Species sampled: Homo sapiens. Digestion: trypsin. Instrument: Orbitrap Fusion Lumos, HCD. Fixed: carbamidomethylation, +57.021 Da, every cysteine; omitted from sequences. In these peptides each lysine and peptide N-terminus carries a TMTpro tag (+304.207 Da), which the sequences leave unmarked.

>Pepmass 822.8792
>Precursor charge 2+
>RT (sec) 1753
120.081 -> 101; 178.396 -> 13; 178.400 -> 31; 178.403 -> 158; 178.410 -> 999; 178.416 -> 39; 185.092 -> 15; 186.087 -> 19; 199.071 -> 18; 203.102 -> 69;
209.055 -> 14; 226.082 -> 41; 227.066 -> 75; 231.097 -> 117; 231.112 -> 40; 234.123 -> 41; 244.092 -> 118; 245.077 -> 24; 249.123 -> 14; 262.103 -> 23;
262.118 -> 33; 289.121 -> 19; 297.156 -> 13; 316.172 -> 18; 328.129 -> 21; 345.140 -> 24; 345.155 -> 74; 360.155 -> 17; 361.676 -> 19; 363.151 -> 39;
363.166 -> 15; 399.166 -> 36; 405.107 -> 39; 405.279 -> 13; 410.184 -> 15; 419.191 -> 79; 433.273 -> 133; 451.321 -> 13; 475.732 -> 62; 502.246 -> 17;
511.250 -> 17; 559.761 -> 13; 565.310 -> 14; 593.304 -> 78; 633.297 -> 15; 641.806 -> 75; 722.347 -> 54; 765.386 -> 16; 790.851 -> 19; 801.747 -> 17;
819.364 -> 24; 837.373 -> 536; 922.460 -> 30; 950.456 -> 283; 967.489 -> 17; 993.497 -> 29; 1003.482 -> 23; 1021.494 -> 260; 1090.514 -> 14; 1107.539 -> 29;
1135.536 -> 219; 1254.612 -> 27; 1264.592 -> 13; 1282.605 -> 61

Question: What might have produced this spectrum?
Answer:
#1 QCEDLANFTEN (confident)

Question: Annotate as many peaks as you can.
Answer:
y2 +EN: 262.103
y3 +T: 363.151
b1 +Q: 433.273
b2 +C: 593.304
b3 +E: 722.347
b4 +D: 837.373
b5 +L: 950.456
b6 +A: 1021.494
b7 +N: 1135.536
b8 +F: 1282.605
y2-H2O: 244.092
y2-NH3: 245.077
y3-H2O: 345.140
b4-H2O: 819.364
b6-H2O: 1003.482
b8-H2O: 1264.592
a1: 405.279
a2: 565.310
a5: 922.460
a6: 993.497
a7: 1107.539
a8: 1254.612
int(AN): 186.087
int(TE-CO): 203.102
int(TE): 231.097
int(FT-H2O): 231.112
int(NF-CO): 234.123
int(FT): 249.123
int(NF): 262.118
int(NFT-H2O): 345.155
int(NFT): 363.166
int(CED): 405.107
imm(F): 120.081

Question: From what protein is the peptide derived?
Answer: Complement C3 (C3, Q2UVX4, Bos taurus), residues 1643 to 1653.

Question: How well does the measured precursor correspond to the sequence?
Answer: Using the theoretical m/z of 822.8784, one obtains an error of +1.0 ppm.

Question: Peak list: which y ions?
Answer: y2 and y3.

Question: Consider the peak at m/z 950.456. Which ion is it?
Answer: The annotation at m/z 950.456 is b5, which stands for the first 5 residues (QCEDL), charge 1+.